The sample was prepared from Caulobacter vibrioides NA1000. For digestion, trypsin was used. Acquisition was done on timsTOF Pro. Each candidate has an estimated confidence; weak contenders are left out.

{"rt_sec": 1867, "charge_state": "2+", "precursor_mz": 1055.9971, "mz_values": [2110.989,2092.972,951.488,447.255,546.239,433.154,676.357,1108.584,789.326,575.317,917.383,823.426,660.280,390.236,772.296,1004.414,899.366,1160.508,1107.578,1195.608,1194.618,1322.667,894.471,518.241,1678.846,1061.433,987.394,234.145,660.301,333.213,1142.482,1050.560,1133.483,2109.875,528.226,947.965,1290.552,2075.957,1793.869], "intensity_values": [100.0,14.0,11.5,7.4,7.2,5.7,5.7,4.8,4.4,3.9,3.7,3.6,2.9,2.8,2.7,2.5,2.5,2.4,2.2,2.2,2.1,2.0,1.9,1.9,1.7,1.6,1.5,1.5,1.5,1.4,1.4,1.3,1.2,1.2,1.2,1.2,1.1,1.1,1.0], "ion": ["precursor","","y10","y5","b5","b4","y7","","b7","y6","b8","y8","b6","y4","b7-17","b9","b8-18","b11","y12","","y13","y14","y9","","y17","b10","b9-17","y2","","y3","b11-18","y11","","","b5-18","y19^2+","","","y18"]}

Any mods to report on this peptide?
None to report.

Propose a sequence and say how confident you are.
1. TDTDINEQSGVGAFTQGGVSK (99%)

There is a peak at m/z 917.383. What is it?
The identity of the m/z 917.383 peak is b8: the first 8 residues (TDTDINEQ), charge 1+.

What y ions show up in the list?
y2, y3, y4, y5, y6, y7, y8, y9, y10, y11, y12, y13, y14, y17, y18 and y19.